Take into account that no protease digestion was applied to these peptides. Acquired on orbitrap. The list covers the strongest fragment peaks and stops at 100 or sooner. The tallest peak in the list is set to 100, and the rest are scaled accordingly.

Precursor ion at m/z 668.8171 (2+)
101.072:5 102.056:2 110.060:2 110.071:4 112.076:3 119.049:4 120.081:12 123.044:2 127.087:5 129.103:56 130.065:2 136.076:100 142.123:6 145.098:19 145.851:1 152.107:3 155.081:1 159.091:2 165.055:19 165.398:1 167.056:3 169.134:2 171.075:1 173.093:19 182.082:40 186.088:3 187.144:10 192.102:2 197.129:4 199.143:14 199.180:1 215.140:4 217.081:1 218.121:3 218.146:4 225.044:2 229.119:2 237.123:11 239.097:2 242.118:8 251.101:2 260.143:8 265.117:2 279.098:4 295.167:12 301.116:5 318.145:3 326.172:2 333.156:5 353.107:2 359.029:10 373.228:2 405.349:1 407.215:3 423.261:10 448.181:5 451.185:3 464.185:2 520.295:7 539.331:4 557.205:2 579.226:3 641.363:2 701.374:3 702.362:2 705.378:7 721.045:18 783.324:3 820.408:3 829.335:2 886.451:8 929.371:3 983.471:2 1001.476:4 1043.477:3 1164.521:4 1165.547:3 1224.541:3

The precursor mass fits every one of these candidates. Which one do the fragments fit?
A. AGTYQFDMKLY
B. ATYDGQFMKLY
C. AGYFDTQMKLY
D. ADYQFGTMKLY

ATYDGQFMKLY, option B. b and y ions matched: 4 for A, 10 for B, 4 for C and 4 for D.

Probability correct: 0.99
Matched peaks:
182.08	y1 +Y
295.17	y2 +L
423.26	y3 +K
701.37	y5 +FM
886.45	y7 +GQ
1001.48	y8 +D
1164.52	y9 +Y
173.09	b2 +AT
451.19	b4 +YD
783.32	b7 +GQF
983.47	y8-H2O
155.08	b2-H2O
318.15	b3-H2O
145.10	a2
186.09	int GQ
237.12	int TY-CO
251.10	int YD-CO
260.14	int MK
265.12	int TY
279.10	int YD
301.12	int DGQ
333.16	int GQF
373.23	int MKL
407.22	int FMK
448.18	int DGQF
520.30	int FMKL
101.07	Imm-Q
120.08	Imm-F
136.08	Imm-Y